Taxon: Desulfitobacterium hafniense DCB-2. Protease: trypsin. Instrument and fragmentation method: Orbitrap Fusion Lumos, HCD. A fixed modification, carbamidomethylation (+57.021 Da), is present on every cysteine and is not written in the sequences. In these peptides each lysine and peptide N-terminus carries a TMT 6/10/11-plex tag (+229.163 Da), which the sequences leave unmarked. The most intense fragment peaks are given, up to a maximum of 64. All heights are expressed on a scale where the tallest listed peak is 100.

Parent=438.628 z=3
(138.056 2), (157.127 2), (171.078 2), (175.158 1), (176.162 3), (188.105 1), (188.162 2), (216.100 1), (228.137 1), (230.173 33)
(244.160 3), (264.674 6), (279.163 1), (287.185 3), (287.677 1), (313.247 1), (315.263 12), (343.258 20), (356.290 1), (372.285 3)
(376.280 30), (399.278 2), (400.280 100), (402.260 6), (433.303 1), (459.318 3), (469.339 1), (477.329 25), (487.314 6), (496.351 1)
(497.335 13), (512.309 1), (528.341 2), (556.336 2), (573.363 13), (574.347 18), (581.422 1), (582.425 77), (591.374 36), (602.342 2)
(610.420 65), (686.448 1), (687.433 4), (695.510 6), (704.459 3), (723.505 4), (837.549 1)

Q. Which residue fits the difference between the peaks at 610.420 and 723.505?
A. The difference is 113.085, which corresponds to leucine or isoleucine (L/I), residue mass 113.084.

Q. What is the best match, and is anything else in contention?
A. LGPLINTK
Estimated confidence: secure, 99%
Alternatives: nothing close

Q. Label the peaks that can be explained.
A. 188.105 (internal NT-CO), 216.100 (internal NT), 228.137 (internal IN), 230.173 (cleaved tag), 287.185 (y3-H2O++), 287.677 (y3-NH3++), 315.263 (a1), 343.258 (b1), 372.285 (a2), 376.280 (y1), 400.280 (b2), 459.318 (y2-H2O), 469.339 (a3), 477.329 (y2), 497.335 (b3), 573.363 (y3-H2O), 574.347 (y3-NH3), 582.425 (a4), 591.374 (y3), 610.420 (b4), 686.448 (y4-H2O), 687.433 (y4-NH3), 695.510 (a5), 704.459 (y4), 723.505 (b5), 837.549 (b6)